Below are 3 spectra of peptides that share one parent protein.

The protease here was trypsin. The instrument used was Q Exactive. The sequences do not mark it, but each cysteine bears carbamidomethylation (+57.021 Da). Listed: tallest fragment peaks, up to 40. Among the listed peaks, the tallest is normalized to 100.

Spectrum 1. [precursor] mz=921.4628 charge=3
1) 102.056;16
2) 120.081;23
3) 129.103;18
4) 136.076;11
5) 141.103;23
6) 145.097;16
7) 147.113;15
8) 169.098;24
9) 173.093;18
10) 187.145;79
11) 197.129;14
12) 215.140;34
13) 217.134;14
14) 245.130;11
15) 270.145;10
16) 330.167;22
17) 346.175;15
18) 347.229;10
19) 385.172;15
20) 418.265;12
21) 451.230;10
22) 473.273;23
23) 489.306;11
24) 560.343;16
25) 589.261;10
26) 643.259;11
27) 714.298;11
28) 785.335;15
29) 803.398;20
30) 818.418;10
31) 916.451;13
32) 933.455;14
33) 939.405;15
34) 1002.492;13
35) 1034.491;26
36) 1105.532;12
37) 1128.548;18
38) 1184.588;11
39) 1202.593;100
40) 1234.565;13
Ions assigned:
147.113,y1 +K
347.229,y3 +TV
418.265,y4 +A
489.306,y5 +A
560.343,y6 +A
818.418,y8 +EE
933.455,y9 +D
1034.491,y10 +T
1105.532,y11 +A
1202.593,y12 +P
215.140,b2 +TL
330.167,b3 +D
803.398,b8
129.103,y1-H2O
1184.588,y12-H2O
197.129,b2-H2O
1128.548,b11-H2O
187.145,a2
141.103,int PA-CO
145.097,int TA-CO
169.098,int PA
173.093,int TA
217.134,int PF-CO
245.130,int PF
270.145,int PAT
346.175,int PFT
385.172,int PATD
643.259,int PATDEE
102.056,imm E
120.081,imm F
Assignment: TLDPFTGALTEITAEPATDEEAAATVK, 99%

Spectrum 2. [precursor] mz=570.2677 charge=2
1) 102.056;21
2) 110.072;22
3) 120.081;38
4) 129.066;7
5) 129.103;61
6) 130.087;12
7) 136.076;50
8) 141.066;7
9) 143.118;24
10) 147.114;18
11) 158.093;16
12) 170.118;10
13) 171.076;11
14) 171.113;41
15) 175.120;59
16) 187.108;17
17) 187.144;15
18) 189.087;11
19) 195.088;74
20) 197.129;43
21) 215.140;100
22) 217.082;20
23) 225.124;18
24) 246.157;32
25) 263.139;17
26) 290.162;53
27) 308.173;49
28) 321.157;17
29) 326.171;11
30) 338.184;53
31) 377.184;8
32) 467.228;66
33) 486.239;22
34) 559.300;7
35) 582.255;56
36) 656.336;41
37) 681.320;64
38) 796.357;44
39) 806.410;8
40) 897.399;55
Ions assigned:
175.120,y1 +R
338.184,y2 +Y
467.228,y3 +E
582.255,y4 +D
681.320,y5 +V
796.357,y6 +D
897.399,y7 +T
158.093,y1-NH3
321.157,y2-NH3
225.124,b2-H2O
326.171,b3-H2O
102.056,a1
215.140,a2
189.087,int TD-CO
217.082,int TD
136.076,imm Y
Assignment: ELTDVDEYR, 99%

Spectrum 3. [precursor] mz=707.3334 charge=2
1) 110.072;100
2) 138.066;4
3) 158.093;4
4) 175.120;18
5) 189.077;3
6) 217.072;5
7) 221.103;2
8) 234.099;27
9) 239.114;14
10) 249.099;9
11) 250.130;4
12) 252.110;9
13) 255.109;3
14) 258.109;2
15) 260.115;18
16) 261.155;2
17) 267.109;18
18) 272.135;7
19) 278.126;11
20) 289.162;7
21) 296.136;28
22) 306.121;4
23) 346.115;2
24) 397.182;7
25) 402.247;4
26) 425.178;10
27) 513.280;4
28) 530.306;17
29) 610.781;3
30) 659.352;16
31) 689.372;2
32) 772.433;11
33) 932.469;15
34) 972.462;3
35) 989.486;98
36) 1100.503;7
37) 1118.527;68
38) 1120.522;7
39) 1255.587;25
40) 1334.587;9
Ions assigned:
175.120,y1 +R
289.162,y2 +N
402.247,y3 +I
530.306,y4 +Q
659.352,y5 +E
772.433,y6 +I
932.469,y7 +C
989.486,y8 +G
1118.527,y9 +E
1255.587,y10 +H
296.136,b3 +GTH
425.178,b4 +E
158.093,y1-NH3
272.135,y2-NH3
513.280,y4-NH3
972.462,y8-NH3
278.126,b3-H2O
397.182,a4
221.103,int TH-H2O
239.114,int TH
249.099,int HE-H2O
258.109,int EQ
267.109,int HE
110.072,imm H
Assignment: GTHEGCIEQINR, 99%

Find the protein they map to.
Trans-2-enoyl-CoA reductase [NADH] (fabV, A0AA87NUI4, Treponema medium).

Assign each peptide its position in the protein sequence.
TLDPFTGALTEITAEPATDEEAAATVK (172-198), GTHEGCIEQINR (303-314), ELTDVDEYR (364-372).

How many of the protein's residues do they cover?
12% coverage, from 48 of 398 residues.